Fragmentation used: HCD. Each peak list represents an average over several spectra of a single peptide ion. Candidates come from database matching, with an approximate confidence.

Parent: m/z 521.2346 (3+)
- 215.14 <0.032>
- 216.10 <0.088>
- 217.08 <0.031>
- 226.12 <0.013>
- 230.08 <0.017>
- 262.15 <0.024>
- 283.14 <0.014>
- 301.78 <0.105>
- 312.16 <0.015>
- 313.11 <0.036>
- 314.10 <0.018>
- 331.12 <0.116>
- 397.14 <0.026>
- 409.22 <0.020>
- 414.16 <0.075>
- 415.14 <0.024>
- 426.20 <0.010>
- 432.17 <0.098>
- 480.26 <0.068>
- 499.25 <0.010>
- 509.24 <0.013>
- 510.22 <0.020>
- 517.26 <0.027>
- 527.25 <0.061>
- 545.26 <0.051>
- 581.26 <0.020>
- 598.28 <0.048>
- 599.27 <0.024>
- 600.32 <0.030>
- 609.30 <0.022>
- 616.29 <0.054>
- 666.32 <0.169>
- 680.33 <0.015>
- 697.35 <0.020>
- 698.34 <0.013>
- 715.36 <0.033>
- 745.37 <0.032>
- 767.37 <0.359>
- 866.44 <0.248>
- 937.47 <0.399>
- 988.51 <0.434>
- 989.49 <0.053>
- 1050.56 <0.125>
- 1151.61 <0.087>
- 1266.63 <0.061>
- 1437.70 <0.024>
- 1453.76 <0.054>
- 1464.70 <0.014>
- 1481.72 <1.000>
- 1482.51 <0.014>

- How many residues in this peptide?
  Its length is 14 residues.

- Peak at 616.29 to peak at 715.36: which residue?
  The observed gap, 99.07, agrees with the residue mass of valine (V), 99.07.

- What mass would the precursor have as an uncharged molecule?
  1560.682 Da, where the mass equals 3 times (m/z − 1.00728).

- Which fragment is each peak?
  * 262.15 = y2+ +SR
* 409.22 = y3+ +F
* 480.26 = y4+ +A
* 609.30 = y5+ +E
* 666.32 = y6+ +G
* 216.10 = b2+ +TN
* 331.12 = b3+ +D
* 432.17 = b4+ +T
* 545.26 = b5+ +L
* 616.29 = b6+ +A
* 715.36 = b7+ +V
* 313.11 = b3-H2O+
* 314.10 = b3-NH3+
* 414.16 = b4-H2O+
* 415.14 = b4-NH3+
* 527.25 = b5-H2O+
* 598.28 = b6-H2O+
* 599.27 = b6-NH3+
* 697.35 = b7-H2O+
* 698.34 = b7-NH3+
* 517.26 = a5+

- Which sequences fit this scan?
  TNDTLAVT(ph)GEAFSR, probability 0.95